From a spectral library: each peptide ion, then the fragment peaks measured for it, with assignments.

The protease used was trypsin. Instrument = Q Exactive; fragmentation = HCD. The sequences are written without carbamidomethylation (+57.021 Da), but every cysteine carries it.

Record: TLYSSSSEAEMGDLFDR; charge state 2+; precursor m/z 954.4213
136.076 613 immonium Y
175.119 404 y1
187.144 999 a2
215.139 925 b2
232.140 110
251.102 189 int(YS)
290.145 160 y2
318.128 153
320.125 120
378.202 296 b3
437.212 235 y3
444.221 200
465.234 120 b4
547.321 114
550.298 382 y4
665.324 143 y5
720.923 152
722.345 642 y6
847.349 112 y15++
853.385 652 y7
860.482 167
982.429 596 y8
988.503 111
1016.576 151
1053.465 802 y9
1055.454 121 b10
1073.594 560
1087.010 273
1137.531 234
1182.504 400 y10
1243.705 175
1269.540 642 y11
1307.670 118
1330.735 167
1356.572 601 y12
1417.760 182
1443.605 552 y13
1530.635 830 y14
1575.841 123
1693.701 375 y15
Chance of being right: 0.99